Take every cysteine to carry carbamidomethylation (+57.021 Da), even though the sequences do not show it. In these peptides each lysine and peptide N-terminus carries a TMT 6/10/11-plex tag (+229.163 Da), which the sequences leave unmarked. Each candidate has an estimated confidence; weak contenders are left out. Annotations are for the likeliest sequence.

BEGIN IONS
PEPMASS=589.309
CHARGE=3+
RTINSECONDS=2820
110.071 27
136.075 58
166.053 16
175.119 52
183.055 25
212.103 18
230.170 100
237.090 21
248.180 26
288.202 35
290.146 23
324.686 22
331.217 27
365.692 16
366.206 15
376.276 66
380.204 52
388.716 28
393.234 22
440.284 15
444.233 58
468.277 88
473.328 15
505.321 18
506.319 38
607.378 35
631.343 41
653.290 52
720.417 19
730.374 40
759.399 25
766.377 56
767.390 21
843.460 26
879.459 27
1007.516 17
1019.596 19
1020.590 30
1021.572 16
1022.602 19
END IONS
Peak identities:
y1: 175.119
y2: 290.146
y5: 653.290
y6: 766.377
y7: 879.459
y8: 1007.516
b1: 331.217
b2: 468.277
b3: 631.343
b4: 759.399
b4²⁺: 380.204
b5²⁺: 444.233
b10-NH3²⁺: 730.374
a2: 440.284
imm(H): 110.071
imm(Y): 136.075
cleaved tag: 230.170
Hits:
#1 THYQQLLAYEDR [secure, 99%]
PTMs: only the fixed ones
Chemical formula: C76[13C]4H121N20[15N]O24
Share of listed intensity explained: 57%
Precursor neutral mass: 1764.905 Da

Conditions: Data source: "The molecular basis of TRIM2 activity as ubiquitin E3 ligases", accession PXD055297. Organisms in this study: Homo sapiens and Mus musculus. Sample conditions: method: TMT isobaric labelling, high pH reversed-phase fractionation, nanoLC-MS/MS DDA; fraction: fraction 11. Proteins were proteolysed with trypsin. Fragmented by HCD.